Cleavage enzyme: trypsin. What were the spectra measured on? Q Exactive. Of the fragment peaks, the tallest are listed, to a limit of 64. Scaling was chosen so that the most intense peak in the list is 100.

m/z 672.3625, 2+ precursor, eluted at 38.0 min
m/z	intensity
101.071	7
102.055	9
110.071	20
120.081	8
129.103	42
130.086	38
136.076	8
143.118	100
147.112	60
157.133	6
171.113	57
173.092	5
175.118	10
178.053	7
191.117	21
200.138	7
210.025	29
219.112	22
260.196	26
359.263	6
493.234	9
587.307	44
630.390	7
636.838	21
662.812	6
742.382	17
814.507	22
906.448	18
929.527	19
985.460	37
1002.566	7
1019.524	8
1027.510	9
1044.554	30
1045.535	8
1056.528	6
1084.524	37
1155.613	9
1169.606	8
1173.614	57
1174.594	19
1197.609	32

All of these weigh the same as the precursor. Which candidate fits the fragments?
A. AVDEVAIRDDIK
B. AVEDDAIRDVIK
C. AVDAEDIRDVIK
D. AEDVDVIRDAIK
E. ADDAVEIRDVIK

B fits best. Looking at matched b and y ions, we get 9 for A, 15 for B, 12 for C, 7 for D and 9 for E.

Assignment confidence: confident, 99%
Fragment annotation:
- 102.055: imm(E)
- 129.103: y(1)-H2O
- 130.086: y(1)-NH3
- 143.118: a(2)
- 147.112: y(1)
- 171.113: b(2)
- 260.196: y(2)
- 359.263: y(3)
- 493.234: b(9)^2
- 587.307: y(10)^2
- 630.390: y(5)
- 636.838: y(11)^2
- 814.507: y(7)
- 929.527: y(8)
- 985.460: b(9)
- 1044.554: y(9)
- 1056.528: a(10)
- 1084.524: b(10)
- 1155.613: y(10)-H2O
- 1169.606: a(11)
- 1173.614: y(10)
- 1197.609: b(11)